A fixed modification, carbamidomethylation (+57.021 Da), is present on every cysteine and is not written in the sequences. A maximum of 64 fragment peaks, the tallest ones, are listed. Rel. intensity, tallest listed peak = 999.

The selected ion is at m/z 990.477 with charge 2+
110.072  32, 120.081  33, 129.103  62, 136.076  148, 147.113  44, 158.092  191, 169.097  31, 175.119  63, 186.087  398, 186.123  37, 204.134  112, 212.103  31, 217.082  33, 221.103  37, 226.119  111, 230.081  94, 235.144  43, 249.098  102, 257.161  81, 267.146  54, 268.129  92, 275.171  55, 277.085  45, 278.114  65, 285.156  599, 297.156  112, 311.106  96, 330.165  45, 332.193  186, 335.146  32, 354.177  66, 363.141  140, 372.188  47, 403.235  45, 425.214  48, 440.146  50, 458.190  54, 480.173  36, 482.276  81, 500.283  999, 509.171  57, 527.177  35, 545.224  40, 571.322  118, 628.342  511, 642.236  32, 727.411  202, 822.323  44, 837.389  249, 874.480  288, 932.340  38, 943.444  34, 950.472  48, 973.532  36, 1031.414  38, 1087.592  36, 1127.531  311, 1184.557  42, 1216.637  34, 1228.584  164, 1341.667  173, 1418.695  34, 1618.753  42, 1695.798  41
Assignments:
120.081	F immonium
129.103	y1-H2O
136.076	Y immonium
147.113	y1
158.092	a2
169.097	internal-AP
186.087	b2
186.123	y2-H2O
204.134	y2
226.119	internal-GAP
257.161	a3
267.146	b3-H2O
268.129	b3-NH3
275.171	y3
278.114	internal-YN
285.156	b3
297.156	internal-GAPA
332.193	y4
354.177	internal-PAGAG
403.235	y5
458.190	internal-DENV
480.173	internal-YNSD
500.283	y6
571.322	y7
628.342	y8
727.411	y9
874.480	y10
1087.592	y12
1216.637	y13
1418.695	y15
1695.798	y17
Top hit: NAVYNSDENVFVGAPAGAGK (0.99)
Mods: none; Elemental formula: C86H130N24O30; Share of listed intensity explained: 67%; Bond coverage: 15 of 19; Precursor neutral mass: 1978.939 Da; Stretches of unproven order: N1-A2, Y4-N5, S6-D7, N9-V10

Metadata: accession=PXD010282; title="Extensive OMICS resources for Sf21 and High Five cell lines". Species listed for the study: Spodoptera frugiperda and Trichoplusia ni. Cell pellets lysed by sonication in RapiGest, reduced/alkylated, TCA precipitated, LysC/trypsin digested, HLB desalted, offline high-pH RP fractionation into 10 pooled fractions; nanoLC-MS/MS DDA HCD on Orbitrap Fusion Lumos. The protease used was trypsin. Peaks come from MaxQuant's processed lists, in which most multiply charged fragments are given as 1+.